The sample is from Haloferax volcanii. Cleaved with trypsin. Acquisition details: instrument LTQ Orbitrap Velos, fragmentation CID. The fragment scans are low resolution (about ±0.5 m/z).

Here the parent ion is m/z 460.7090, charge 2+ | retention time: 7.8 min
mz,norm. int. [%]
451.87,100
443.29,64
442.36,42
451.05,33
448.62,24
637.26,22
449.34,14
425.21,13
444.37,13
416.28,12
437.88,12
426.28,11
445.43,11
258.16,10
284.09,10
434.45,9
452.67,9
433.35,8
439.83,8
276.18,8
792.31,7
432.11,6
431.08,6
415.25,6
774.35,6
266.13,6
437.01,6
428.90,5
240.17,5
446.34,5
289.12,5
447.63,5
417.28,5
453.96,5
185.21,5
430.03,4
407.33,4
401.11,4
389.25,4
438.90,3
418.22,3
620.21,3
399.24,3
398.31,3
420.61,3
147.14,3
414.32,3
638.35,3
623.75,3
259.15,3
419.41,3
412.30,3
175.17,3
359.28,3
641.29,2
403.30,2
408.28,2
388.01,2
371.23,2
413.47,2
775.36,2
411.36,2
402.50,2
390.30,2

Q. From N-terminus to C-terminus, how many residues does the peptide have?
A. Residues: 7.

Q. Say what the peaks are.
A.
m/z 147.14: y(1) +K
m/z 284.09: y(2) +H
m/z 399.24: y(3) +D
m/z 792.31: y(6) +DDY
m/z 359.28: b(3) +KDD
m/z 637.26: b(5) +YD
m/z 266.13: y(2)-H2O
m/z 620.21: b(5)-NH3
m/z 451.87: parent-H2O++
m/z 638.35: b(5) isotope

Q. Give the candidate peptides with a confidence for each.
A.
1. KDDYDHK [good, 90%]

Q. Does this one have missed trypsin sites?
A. The chain stayed uncut after K1, which makes 1.

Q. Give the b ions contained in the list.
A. b3 and b5.